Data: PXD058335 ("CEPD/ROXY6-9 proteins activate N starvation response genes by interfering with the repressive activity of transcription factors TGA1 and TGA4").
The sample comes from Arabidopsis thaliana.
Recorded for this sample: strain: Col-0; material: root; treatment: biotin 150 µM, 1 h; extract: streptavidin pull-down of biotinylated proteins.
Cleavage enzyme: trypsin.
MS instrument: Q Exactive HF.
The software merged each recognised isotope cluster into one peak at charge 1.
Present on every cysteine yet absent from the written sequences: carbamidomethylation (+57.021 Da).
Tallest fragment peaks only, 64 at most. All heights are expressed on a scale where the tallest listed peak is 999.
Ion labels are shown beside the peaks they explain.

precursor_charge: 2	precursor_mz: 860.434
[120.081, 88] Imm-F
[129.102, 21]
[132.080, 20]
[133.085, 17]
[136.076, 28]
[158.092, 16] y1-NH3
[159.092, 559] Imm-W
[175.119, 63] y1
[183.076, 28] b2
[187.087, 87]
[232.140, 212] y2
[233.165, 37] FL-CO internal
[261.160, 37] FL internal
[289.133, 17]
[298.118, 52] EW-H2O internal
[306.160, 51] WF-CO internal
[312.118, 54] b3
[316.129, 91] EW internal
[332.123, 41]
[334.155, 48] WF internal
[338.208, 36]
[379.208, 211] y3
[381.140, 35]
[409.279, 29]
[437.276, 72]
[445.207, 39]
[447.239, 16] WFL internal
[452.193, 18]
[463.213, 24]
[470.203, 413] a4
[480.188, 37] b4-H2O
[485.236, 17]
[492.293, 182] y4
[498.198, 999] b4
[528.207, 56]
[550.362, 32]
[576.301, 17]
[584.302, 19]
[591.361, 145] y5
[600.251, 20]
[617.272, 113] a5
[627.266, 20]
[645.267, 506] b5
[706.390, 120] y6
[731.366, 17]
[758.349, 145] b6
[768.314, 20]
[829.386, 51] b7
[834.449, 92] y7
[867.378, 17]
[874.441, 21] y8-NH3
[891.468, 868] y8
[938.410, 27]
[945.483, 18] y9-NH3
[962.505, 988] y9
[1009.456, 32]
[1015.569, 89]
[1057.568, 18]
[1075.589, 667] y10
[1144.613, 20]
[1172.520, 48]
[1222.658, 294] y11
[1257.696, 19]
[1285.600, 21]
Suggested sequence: (pyro)-QAEWFLAGQDVLFGR
Posterior probability: 90%
Monoisotopic mass: 1718.8417 Da
Explained intensity: 88%
Backbone bonds with an ion: 13 of 14
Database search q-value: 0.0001
Measured neutral mass: 1718.853 Da
Stretches of unproven order: Q1-A2